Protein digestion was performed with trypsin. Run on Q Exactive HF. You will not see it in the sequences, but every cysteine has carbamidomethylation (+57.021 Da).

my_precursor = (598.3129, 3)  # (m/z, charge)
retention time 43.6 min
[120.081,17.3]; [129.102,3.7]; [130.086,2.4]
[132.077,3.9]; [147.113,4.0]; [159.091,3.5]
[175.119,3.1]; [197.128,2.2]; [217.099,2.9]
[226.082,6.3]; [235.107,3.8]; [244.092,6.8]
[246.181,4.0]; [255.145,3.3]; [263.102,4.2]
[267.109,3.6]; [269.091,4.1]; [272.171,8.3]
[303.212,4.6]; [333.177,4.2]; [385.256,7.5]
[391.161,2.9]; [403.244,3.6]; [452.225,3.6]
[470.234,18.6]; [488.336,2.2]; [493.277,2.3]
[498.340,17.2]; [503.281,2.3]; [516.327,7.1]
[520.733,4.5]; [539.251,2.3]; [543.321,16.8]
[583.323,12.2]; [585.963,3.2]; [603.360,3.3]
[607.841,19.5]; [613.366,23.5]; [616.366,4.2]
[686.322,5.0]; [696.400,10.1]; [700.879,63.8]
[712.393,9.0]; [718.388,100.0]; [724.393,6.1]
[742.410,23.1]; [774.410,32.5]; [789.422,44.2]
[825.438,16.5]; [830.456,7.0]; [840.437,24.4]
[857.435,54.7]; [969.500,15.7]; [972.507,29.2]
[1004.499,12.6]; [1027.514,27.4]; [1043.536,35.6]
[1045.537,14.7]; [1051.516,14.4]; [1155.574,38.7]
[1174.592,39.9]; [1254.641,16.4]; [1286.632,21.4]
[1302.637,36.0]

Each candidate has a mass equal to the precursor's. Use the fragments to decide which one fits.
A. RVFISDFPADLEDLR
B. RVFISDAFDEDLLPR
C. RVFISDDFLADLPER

RVFISDAFDEDLLPR, candidate B.

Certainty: near certain, 99%
Fragment matches: y1 (175.119); y2 (272.171); y3 (385.256); y4 (498.340); y5 (613.366); y6 (742.410); y7 (857.435); y8 (1004.499); b3 (403.244); b4 (516.327); b5 (603.360); b6 (718.388); b7 (789.422); b9 (1051.516); y2-NH3 (255.145); y6-H2O (724.393); b2-NH3^2+ (120.081); a4 (488.336)